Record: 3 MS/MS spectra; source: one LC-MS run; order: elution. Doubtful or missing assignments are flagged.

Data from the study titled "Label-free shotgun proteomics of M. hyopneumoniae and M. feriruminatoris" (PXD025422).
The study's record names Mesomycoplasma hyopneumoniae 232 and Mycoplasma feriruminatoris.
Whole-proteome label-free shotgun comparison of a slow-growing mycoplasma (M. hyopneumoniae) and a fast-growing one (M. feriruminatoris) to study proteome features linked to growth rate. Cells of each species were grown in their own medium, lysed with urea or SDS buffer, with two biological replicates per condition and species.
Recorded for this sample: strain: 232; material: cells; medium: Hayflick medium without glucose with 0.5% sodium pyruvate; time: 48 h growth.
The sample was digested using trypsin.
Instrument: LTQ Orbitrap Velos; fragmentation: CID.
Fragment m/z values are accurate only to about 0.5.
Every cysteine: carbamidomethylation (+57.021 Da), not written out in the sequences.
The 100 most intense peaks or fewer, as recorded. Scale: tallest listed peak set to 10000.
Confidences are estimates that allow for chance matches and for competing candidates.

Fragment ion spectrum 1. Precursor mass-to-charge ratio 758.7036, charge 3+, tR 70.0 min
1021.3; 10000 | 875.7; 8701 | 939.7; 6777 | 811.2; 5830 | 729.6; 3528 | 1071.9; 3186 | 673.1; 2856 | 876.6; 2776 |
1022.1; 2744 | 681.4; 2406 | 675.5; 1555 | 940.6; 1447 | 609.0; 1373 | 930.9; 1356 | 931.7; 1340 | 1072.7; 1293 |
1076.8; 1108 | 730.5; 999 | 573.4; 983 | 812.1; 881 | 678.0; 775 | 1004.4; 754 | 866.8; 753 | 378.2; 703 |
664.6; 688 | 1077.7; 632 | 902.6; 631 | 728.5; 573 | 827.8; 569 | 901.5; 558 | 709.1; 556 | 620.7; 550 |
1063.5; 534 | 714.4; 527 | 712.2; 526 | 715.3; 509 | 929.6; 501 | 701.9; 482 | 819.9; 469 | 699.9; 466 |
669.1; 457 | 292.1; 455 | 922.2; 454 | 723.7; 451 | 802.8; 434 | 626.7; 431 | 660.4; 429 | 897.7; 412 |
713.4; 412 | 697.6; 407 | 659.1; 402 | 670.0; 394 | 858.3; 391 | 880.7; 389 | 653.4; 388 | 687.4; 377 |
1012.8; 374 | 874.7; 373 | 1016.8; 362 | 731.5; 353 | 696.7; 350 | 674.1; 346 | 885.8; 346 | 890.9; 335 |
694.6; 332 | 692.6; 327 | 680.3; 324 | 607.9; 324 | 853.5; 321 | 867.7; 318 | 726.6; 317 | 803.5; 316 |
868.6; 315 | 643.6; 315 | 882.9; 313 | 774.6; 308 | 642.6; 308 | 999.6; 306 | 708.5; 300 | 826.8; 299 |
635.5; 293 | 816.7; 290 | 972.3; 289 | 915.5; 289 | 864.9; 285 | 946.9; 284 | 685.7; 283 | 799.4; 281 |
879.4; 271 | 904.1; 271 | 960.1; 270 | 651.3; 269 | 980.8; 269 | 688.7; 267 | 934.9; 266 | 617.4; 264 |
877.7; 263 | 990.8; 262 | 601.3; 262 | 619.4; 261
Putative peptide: MTYQEYLQARLEQQNETK picked at isotope +1 (confidence 98%)
Bond coverage: 9 of 17; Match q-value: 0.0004; Taxon: Mesomycoplasma hyopneumoniae
Annotated peaks: y9 2+ 573.4; y10 2+ +A 609.0; y11 2+ +Q 673.1; y12 2+ +L 729.6; y13 2+ +Y 811.2; y14 2+ +E 875.7; y15 2+ +Q 939.7; y16 2+ +Y 1021.3; y16 3+ 681.4; y17 2+ +T 1071.9; y15-NH3 2+ or y15-H2O 2+ 930.9

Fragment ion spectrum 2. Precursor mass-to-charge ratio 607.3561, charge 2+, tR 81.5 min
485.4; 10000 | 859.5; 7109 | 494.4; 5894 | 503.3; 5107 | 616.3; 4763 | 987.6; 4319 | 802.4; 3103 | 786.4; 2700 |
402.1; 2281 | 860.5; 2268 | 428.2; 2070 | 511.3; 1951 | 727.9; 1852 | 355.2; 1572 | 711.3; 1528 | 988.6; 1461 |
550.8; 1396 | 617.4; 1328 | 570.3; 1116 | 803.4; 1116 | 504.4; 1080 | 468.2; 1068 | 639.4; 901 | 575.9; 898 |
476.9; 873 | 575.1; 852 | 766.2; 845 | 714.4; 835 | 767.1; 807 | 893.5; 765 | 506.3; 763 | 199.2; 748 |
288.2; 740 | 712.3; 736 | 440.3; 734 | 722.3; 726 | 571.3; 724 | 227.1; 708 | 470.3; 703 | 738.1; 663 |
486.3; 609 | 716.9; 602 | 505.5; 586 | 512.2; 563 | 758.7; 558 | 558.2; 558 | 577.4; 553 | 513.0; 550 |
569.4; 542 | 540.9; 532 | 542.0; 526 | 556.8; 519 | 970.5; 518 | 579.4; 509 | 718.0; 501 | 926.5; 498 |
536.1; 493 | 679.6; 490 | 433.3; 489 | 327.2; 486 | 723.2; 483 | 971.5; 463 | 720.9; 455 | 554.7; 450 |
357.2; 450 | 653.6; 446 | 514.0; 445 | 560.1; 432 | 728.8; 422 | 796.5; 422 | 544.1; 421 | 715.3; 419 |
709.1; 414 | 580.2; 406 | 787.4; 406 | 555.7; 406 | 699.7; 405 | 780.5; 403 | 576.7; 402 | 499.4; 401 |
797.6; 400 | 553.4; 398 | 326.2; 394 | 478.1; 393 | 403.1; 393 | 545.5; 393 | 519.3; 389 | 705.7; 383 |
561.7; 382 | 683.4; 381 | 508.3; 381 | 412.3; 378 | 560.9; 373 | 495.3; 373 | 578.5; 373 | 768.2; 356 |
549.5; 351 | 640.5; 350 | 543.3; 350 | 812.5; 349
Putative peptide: LIQGWITNIR (confidence 99%)
Precursor error: -0.2 ppm; Bond coverage: 7 of 9; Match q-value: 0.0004; Taxon: Mesomycoplasma hyopneumoniae; Cleavage: one end was not made by the enzyme
Annotated peaks: y2 +IR 288.2; y4 +TN 503.3; y5 +I 616.3; y6 +W 802.4; y7 +G 859.5; y8 +Q 987.6; y8 2+ 494.4; y9 2+ +I 550.8; b2 +LI 227.1; b3 +Q 355.2; b4 +G 412.3; b6 +WI 711.3; b8 +TN 926.5; y8-NH3 970.5; a2 199.2; a3 327.2; a5 570.3; y3 or y6 2+ 402.1; y4 M+1 504.4; y5 M+1 617.4; b6 M+1 712.3; y6 M+1 803.4; y7 M+1 860.5; y8 M+1 988.6

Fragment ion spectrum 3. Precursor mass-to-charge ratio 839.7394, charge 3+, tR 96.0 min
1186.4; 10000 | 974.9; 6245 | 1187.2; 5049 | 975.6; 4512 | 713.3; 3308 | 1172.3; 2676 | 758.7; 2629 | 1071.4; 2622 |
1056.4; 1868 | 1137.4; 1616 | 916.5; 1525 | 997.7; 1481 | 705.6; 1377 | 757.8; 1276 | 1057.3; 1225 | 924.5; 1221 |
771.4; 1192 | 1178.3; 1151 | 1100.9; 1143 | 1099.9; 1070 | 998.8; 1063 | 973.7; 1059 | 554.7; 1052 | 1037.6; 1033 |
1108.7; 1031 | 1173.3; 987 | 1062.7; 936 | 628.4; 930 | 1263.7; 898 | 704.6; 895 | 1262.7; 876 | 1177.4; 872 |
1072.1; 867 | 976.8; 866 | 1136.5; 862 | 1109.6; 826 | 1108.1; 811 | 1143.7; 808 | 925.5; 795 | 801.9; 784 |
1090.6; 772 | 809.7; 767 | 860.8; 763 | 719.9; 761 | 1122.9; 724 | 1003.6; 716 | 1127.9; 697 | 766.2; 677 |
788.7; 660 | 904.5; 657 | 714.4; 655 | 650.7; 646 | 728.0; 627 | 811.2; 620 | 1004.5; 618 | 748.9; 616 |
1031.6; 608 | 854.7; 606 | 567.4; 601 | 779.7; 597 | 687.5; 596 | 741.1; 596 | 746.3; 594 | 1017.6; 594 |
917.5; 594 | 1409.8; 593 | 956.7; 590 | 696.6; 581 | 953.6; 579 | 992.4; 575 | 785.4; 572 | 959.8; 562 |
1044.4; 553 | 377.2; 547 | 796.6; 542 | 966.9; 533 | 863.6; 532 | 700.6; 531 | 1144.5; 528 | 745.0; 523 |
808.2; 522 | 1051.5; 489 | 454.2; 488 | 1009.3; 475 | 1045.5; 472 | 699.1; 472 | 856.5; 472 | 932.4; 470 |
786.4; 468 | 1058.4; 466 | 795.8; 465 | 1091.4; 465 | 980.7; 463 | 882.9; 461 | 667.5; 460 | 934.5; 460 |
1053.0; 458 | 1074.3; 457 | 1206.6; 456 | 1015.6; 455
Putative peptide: NN(+0.98)LKPDQLIAFGDSSNDYFMVK (confidence 55%); N(+0.98)NLKPDQLIAFGDSSNDYFMVK (confidence 40%)
Too few site-determining ions to place the modification firmly.
Taxon: Mesomycoplasma hyopneumoniae
Annotated peaks for the first candidate: y3 +MVK 377.2; y5 +YF 687.5; y7 +ND 916.5; y8 +S 1003.6; y11 +GDS 1262.7; b8 924.5; b9 +I 1037.6; b10 +A 1108.7; b10 2+ 554.7; b11 2+ +F 628.4; b18 2+ 997.7; b19 2+ +F 1071.4; b20 2+ +M 1136.5; b21 2+ +V 1186.4; y12 2+ or b13-H2O 2+ 705.6; y7 M+1 917.5; b8 M+1 925.5; b10 M+1 1109.6